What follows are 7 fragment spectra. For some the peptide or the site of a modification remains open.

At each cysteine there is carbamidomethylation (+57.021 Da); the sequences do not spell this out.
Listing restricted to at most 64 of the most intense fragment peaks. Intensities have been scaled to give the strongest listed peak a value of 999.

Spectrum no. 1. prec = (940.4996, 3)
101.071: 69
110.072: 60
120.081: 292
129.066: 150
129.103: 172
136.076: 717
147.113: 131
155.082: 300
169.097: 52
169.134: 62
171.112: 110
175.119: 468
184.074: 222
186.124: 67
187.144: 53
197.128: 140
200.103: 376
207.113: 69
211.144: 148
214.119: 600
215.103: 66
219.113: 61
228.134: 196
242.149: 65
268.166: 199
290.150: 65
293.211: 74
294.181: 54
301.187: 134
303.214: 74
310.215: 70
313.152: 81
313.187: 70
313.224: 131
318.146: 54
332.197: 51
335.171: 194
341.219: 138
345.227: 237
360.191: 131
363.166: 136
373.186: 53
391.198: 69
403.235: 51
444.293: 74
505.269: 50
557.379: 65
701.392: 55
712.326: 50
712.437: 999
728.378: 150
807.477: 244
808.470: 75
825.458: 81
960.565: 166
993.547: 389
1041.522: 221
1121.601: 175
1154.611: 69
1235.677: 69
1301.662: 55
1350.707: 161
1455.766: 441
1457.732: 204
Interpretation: GAAYLGGLIFAATSAPGFISEFFVEKR, high
Theoretical neutral mass: 2818.4694 Da | Share of listed intensity explained: 37% | Taxon: Neurospora crassa | Measured neutral mass: 2818.477 Da | Order not shown by the fragments: G1-A2, L5-A15, P16-F18, I19-E21, F22-E25
Fragment matches: imm(Y) (136.076), y1 (175.119), y12 (1455.766), b3 (200.103), imm(F) (120.081), int LGG (228.134), a4 (335.171), y12(2+) (728.378), b2 (129.066), int LGGL (341.219), b4 (363.166), int SAPG (313.152), y6 (825.458), y2 (303.214), int YLGG (391.198), y9 (1154.611), a2 (101.071), int FAA (290.150), int APGF (373.186), int IFA (332.197), int IFAA (403.235)

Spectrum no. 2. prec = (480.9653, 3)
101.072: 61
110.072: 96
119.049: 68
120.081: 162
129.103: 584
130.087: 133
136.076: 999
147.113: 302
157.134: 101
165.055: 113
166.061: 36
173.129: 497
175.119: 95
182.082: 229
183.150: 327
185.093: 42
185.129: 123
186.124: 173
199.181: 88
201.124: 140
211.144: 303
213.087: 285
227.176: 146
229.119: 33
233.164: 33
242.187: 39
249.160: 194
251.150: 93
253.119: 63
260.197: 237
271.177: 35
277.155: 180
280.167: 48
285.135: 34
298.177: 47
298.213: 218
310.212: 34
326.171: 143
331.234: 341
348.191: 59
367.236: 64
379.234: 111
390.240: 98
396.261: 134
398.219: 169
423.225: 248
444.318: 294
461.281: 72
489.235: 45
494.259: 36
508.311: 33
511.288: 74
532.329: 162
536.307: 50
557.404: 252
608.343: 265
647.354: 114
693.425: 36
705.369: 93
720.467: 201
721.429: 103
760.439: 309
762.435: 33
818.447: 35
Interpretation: GKPLPDIYLIALK, very high
Theoretical neutral mass: 1439.8752 Da | Share of listed intensity explained: 50% | Taxon: Neurospora crassa | Measured neutral mass: 1439.874 Da | Order not shown by the fragments: G1-K2, P3-L4, P5-D6
Fragment matches: imm(Y) (136.076), y1-H2O (129.103), y3 (331.234), y1 (147.113), y4 (444.318), b6 (608.343), y5 (557.404), int PLPD (423.225), y2 (260.197), int LIA (298.213), y6 (720.467), b2 (186.124), int LPD (326.171), b4 (396.261), y1-NH3 (130.087), b4-NH3 (379.234), b7 (721.429), int IYL (390.240), int PLPDI (536.307), int PDIY (489.235), y2-H2O (242.187)

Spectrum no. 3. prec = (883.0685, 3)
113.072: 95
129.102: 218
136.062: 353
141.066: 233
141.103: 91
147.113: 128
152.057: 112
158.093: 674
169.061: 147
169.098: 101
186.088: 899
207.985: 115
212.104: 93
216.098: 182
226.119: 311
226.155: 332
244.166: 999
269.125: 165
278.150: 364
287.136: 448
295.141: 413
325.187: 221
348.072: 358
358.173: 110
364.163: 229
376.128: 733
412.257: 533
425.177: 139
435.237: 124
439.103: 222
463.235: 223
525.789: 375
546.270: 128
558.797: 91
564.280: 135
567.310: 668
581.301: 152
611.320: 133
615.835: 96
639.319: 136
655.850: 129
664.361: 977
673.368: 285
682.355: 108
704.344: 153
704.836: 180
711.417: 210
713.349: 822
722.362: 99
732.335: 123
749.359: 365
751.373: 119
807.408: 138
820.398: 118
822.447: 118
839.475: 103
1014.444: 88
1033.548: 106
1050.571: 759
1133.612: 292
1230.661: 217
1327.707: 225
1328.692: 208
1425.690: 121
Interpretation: NATSS[Phospho]PQVTNAAPPT[Phospho]PNQGNKPAPK, moderate / NATS[Phospho]SPQVTNAAPPT[Phospho]PNQGNKPAPK, very low / NATSSPQVT[Phospho]NAAPPT[Phospho]PNQGNKPAPK, very low
Localization is not certain.
Taxon: Neurospora crassa | Measured neutral mass: 2646.184 Da
Fragment matches for the leading candidate: y2 (244.166), y13-H3PO4(2+) (664.361), b2 (186.088), y13(2+) (713.349), y10 (1050.571), int PPT[Phospho] (376.128), a2 (158.093), y11-H3PO4(2+) (567.310), y4 (412.257), b3 (287.136), y10(2+) (525.789), y2-H2O (226.155), int PQ (226.119), y11-H3PO4 (1133.612), y13-H3PO4 (1327.707), int PQV (325.187), y1-H2O (129.102), y12-H3PO4 (1230.661), y7 (711.417), int TN (216.098), y13-NH3(2+) (704.836), b3-H2O (269.125), y13-H2O(2+) (704.344), b2-NH3 (169.061), int PNQGNK (639.319), int PQVTNA (611.320), y1 (147.113), y13 (1425.690), y8-NH3 (822.447), int TNAA (358.173), y10-NH3 (1033.548), y8 (839.475), int AP (169.098), y12-H3PO4(2+) (615.835), int PN (212.104), int AP-CO (141.103)

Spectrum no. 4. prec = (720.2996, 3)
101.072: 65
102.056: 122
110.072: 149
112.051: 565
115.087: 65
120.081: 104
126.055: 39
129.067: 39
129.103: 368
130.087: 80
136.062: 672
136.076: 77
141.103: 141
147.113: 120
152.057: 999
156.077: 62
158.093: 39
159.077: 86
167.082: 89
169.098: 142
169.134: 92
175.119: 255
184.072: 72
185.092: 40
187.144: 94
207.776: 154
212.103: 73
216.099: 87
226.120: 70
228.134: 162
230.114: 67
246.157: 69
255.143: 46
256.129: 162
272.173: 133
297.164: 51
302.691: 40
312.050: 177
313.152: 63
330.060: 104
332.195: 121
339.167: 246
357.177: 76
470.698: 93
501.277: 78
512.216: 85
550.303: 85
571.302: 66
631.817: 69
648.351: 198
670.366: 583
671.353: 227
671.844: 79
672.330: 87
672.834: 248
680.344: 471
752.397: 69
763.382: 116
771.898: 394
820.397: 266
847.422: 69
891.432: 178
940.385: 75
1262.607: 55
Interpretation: GS[Phospho]GGGGRGQEDTEAGDFQTPR, high
Theoretical neutral mass: 2157.8713 Da | Share of listed intensity explained: 18% | Taxon: Neurospora crassa | Measured neutral mass: 2157.877 Da | Order not shown by the fragments: G1-E13, Q18-T19
Fragment matches: y7 (820.397), y1 (175.119), y5 (648.351), y8 (891.432), y2 (272.173), imm(E) (102.056), y6 (763.382), imm(F) (120.081), b11-H3PO4(2+) (470.698), y4 (501.277), b11-H3PO4 (940.385), b3-H3PO4 (184.072), imm(Q) (101.072), y2-NH3 (255.143), y1-NH3 (158.093)

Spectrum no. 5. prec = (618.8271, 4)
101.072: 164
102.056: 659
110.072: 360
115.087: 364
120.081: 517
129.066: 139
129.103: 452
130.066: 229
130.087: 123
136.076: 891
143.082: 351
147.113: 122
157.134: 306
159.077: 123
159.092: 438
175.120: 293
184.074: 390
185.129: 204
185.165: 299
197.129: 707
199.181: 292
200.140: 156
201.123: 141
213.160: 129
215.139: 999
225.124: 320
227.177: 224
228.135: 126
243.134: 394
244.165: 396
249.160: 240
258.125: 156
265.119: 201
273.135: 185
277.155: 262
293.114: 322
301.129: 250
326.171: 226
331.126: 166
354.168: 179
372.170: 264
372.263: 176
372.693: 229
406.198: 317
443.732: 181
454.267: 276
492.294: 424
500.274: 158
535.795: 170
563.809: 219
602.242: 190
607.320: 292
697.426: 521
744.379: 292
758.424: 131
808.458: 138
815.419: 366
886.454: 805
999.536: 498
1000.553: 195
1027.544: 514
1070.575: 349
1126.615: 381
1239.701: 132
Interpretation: AAESAGDLLEYLIVSDQPLDKPK, high
Theoretical neutral mass: 2471.2795 Da | Share of listed intensity explained: 35% | Taxon: Neurospora crassa | Measured neutral mass: 2471.279 Da | Order not shown by the fragments: E3-D7, L8-E10, Y11-L12, S15-Q17, P18-D20
Fragment matches: imm(Y) (136.076), imm(E) (102.056), y6 (697.426), y9 (1027.544), y1-H2O (129.103), y2 (244.165), y10 (1126.615), a2 (115.087), b2 (143.082), int LEY (406.198), int PLDK (454.267), int PLD (326.171), y10(2+) (563.809), b7 (602.242), y3 (372.263), int SDQ (331.126), imm(Q) (101.072), y7-NH3 (808.458), y11 (1239.701), y13(2+) (758.424), y1-NH3 (130.087), y1 (147.113)

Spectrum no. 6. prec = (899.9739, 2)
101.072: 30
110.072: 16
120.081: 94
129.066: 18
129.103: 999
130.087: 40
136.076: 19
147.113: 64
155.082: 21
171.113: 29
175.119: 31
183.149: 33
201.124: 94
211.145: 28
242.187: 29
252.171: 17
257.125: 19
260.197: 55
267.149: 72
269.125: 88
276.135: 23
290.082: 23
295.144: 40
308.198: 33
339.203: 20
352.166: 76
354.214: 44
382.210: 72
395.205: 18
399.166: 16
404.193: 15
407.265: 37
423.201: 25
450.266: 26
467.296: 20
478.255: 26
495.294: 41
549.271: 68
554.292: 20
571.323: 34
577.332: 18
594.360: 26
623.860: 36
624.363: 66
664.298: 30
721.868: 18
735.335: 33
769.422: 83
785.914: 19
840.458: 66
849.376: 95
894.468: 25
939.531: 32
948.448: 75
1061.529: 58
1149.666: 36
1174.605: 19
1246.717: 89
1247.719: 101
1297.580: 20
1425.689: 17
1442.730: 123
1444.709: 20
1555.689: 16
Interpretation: DLKPGNLLVNADCELK, very high
Theoretical neutral mass: 1797.9295 Da | Share of listed intensity explained: 57% | Taxon: Neurospora crassa | Measured neutral mass: 1797.933 Da | Order not shown by the fragments: D1-L2, P4-N6, C13-E14
Fragment matches: y1-H2O (129.103), y13 (1442.730), y7 (849.376), a2 (201.124), int PGN (269.125), y8 (948.448), int PGNL (382.210), y4 (549.271), y1 (147.113), y9 (1061.529), y2 (260.197), int PGNLL (495.294), y1-NH3 (130.087), y6 (735.335), y5 (664.298), y2-H2O (242.187), int PGNLLV (594.360), b3-H2O (339.203), y10 (1174.605), y14(2+) (785.914), y13(2+) (721.868)

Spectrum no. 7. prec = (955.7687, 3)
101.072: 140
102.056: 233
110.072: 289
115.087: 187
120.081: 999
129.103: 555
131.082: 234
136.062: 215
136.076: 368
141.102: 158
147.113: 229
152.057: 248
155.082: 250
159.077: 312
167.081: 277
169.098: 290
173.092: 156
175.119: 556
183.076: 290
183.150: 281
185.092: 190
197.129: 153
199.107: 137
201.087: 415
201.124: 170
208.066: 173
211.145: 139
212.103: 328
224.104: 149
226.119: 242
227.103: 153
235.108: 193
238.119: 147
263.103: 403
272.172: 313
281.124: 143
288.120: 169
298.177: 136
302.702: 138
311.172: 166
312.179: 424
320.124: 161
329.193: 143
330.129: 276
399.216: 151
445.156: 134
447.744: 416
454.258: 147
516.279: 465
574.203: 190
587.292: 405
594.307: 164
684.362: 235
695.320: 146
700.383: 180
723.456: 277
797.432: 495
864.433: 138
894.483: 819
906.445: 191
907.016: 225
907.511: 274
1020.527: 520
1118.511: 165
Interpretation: FDTPGPLSENVLS[Phospho]PNVGS[Phospho]PPLGSNGPR, low / FDT[Phospho]PGPLSENVLSPNVGS[Phospho]PPLGSNGPR, very low / FDTPGPLS[Phospho]ENVLSPNVGS[Phospho]PPLGSNGPR, very low
Localization is not certain.
Taxon: Neurospora crassa | Measured neutral mass: 2864.284 Da
Fragment matches for the leading candidate: imm(F) (120.081), y9 (894.483), y1 (175.119), y11-H3PO4 (1020.527), y8 (797.432), y9(2+) (447.744), y6 (587.292), b2 (263.103), y2 (272.172), imm(E) (102.056), a2 (235.108), y7 (700.383), int PNV (311.172), y11 (1118.511), y8(2+) (399.216), y3 (329.193), int PLS (298.177)

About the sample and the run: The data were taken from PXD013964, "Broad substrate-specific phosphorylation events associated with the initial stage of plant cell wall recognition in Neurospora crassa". The sample analysed here came from Neurospora crassa. The protease here was trypsin. MS instrument: Q Exactive.